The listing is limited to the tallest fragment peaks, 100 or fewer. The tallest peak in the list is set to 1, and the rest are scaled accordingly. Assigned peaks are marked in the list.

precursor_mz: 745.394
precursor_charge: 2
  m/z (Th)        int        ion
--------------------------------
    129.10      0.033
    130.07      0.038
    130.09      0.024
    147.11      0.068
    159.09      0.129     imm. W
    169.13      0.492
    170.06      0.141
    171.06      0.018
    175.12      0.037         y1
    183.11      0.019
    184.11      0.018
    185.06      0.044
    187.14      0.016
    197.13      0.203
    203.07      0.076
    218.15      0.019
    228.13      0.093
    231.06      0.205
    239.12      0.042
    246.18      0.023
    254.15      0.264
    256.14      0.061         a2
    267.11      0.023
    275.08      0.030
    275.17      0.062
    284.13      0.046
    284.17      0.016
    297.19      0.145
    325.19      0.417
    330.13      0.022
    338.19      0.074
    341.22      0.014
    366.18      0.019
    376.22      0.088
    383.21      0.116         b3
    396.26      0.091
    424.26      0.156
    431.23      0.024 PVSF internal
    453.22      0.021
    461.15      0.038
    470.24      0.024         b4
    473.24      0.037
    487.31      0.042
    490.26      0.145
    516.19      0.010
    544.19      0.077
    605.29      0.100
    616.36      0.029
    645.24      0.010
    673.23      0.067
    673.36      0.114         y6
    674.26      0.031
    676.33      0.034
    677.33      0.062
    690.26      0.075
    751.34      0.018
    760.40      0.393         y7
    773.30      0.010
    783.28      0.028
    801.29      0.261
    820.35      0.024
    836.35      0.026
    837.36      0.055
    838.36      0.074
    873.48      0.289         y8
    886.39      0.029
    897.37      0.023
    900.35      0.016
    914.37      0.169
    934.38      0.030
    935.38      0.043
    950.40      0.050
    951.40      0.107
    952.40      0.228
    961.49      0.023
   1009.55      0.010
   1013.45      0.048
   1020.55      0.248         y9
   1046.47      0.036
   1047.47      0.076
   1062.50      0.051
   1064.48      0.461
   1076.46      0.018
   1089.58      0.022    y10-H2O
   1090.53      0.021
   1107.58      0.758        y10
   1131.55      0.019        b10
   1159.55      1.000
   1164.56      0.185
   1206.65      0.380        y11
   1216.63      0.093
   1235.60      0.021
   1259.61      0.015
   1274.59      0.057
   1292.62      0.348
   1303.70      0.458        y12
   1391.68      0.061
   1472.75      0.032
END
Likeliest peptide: WPVSFLSGEQLAR 0.99
Mods: none
Formula: C69H104N18O19
Explained intensity: 29%

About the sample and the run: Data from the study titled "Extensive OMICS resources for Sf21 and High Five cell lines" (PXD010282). Species listed for the study: Spodoptera frugiperda and Trichoplusia ni. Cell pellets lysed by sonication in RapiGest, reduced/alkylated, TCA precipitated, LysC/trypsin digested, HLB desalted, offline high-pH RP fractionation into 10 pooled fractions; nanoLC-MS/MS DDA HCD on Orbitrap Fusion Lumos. Recorded for this sample: strain: High Five; material: cells; extract: tryptic peptides, high pH reversed-phase prefractionated; method: MaxQuant Andromeda peak list, HCD FTMS. The enzyme used for digestion was trypsin. Where isotope peaks gave a fragment's charge, it was converted to its singly charged m/z.